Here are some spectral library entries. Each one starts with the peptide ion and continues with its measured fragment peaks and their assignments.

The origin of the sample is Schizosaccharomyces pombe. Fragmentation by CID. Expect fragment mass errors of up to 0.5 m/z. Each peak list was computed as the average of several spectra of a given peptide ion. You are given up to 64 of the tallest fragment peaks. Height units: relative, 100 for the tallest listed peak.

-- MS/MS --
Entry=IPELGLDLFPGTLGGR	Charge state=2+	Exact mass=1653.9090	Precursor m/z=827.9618
1445.80 [2.7] "y14 iso1"; 1444.80 [4.6] "y14"; 1316.60 [5.2] "y13 iso1"; 1315.70 [10.7] "y13"; 1203.70 [11.5] "y12 iso1"
1202.60 [28.6] "y12"; 1146.60 [4.3] "y11 iso1"; 1145.60 [10.5] "y11"; 1033.60 [12.6] "y10 iso1"; 1032.50 [35.4] "y10"
999.50 [7.8] "b9 iso1"; 998.50 [19.4] "b9"; 981.60 [3.3] "b9-18 iso1"; 980.50 [7.4] "b9-18"; 970.60 [3.2] "a9"
918.50 [10.8] "y9 iso1"; 917.50 [34.0] "y9"; 886.50 [3.2]; 885.40 [8.5]; 867.50 [5.0]
852.50 [2.7] "b8 iso1"; 851.50 [6.2] "b8"; 818.90 [8.1] "precursor-18(2+)"; 815.70 [6.5]; 810.20 [8.1]
809.50 [8.6]; 807.40 [4.1]; 806.50 [6.2]; 805.50 [15.3] "y8 iso1"; 804.40 [46.8] "y8"
801.60 [9.3]; 797.20 [3.6]; 796.00 [3.3]; 792.50 [9.1]; 791.40 [4.2]
788.30 [2.8]; 787.30 [3.8]; 786.40 [4.5] "y8-18"; 772.40 [5.7]; 771.60 [19.7] "y15(2+)"
770.10 [3.3]; 762.40 [3.8]; 755.80 [3.6]; 754.40 [3.1]; 752.30 [5.2]
739.50 [4.8] "b7 iso1"; 738.40 [18.5] "b7"; 720.40 [6.5] "b7-18"; 659.40 [3.3]; 658.40 [18.5] "y7 iso1"
657.40 [100.0] "y7"; 639.40 [4.5] "y7-18"; 625.40 [8.9]; 623.40 [6.4] "b6"; 607.30 [5.8]
595.40 [4.3] "a6"; 579.40 [3.0]; 560.40 [4.5] "y6"; 510.30 [7.5] "b5"; 492.40 [2.7] "b5-18"
482.30 [4.0] "a5"; 453.30 [2.9] "b4"; 425.40 [2.8]; 340.20 [7.8] "b3"
Match probability: 0.99

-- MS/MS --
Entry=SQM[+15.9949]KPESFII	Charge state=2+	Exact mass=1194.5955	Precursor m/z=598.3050
1064.60 [9.0] "b9"; 981.50 [6.3] "y8 iso1"; 980.50 [17.3] "y8"; 952.40 [9.9] "b8 iso1"; 951.30 [31.8] "b8"
936.30 [10.4]; 833.50 [6.7] "y7"; 804.10 [10.6]; 791.50 [9.9]; 790.40 [24.6]
789.80 [41.3]; 751.40 [7.4]; 726.20 [5.9]; 719.10 [6.5]; 717.30 [9.1] "b6"
709.40 [7.7]; 705.50 [6.8] "y6"; 696.50 [6.2]; 688.60 [8.8]; 687.50 [6.4] "y6-18"
665.80 [9.1]; 662.70 [7.1]; 661.30 [6.9]; 643.10 [6.9]; 625.20 [21.0]
622.40 [6.0]; 589.60 [43.2]; 588.70 [77.9]; 587.00 [17.5]; 585.90 [13.6]
584.90 [10.7]; 582.50 [9.9]; 581.20 [20.4]; 580.30 [47.2]; 579.40 [6.8]
577.40 [13.4]; 575.40 [12.5]; 574.30 [34.1]; 573.60 [6.8]; 572.00 [7.3]
571.60 [25.8]; 567.70 [10.6]; 566.70 [12.3]; 564.40 [5.9]; 563.30 [12.3]
562.50 [20.2]; 561.40 [6.0]; 557.40 [7.1]; 545.30 [6.9]; 532.90 [100.0] "b9(2+)"
524.90 [7.6]; 523.90 [36.0]; 519.50 [9.8]; 518.80 [50.9]; 515.80 [6.4]
510.20 [8.9]; 506.40 [11.6]; 500.80 [18.8]; 492.20 [9.4] "b4 iso1"; 491.20 [39.8] "b4"
476.20 [26.2] "b8(2+)"; 404.20 [6.6]; 276.20 [6.9]; 245.30 [6.7] "y2"
Match probability: 0.99

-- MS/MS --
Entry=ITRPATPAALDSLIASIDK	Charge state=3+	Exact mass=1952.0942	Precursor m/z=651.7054
962.50 [7.6] "y9 iso1"; 961.60 [16.4] "y9"; 943.60 [8.1]; 912.10 [20.3]; 904.70 [10.7]
904.00 [13.5] "b18(2+)"; 879.50 [10.0] "b9"; 847.30 [13.0]; 846.60 [26.9] "y8"; 838.80 [8.5]
837.70 [15.8] "b17-18(2+)"; 834.50 [6.9]; 833.50 [18.5]; 825.10 [6.8]; 818.80 [6.8]
815.00 [7.0]; 811.90 [6.6]; 810.50 [8.1]; 808.70 [10.0]; 807.20 [11.5]
790.20 [18.4] "b16(2+)"; 787.30 [6.7]; 782.60 [7.6]; 781.50 [9.3]; 780.90 [6.7]
779.00 [7.2]; 777.00 [7.6]; 775.60 [6.7]; 760.60 [8.5]; 759.60 [12.5] "y7"
753.60 [7.1]; 748.30 [8.3]; 747.40 [16.0]; 746.70 [100.0] "b15(2+)"; 738.10 [15.9]
737.50 [21.5] "b7"; 728.80 [7.3]; 724.80 [6.6]; 712.10 [9.1]; 711.10 [45.6] "b14(2+)"
702.20 [10.0]; 689.90 [7.8]; 686.40 [8.8]; 668.50 [7.6]; 623.50 [8.9]
622.30 [10.9]; 619.80 [12.9]; 618.90 [19.0]; 617.50 [7.5]; 616.70 [6.9]
598.10 [22.9] "b12(2+)"; 596.00 [7.3]; 588.80 [14.1]; 580.00 [8.1]; 554.50 [13.4] "b11(2+)"
534.30 [7.6] "y5 iso1"; 533.30 [34.4] "y5"; 496.90 [29.1] "b10(2+)"; 487.80 [7.5]; 468.40 [8.6] "b4"
463.30 [10.4] "y4 iso1"; 462.30 [56.8] "y4"; 440.50 [15.4] "b9(2+)"; 375.30 [7.0] "y3"
Match probability: 0.99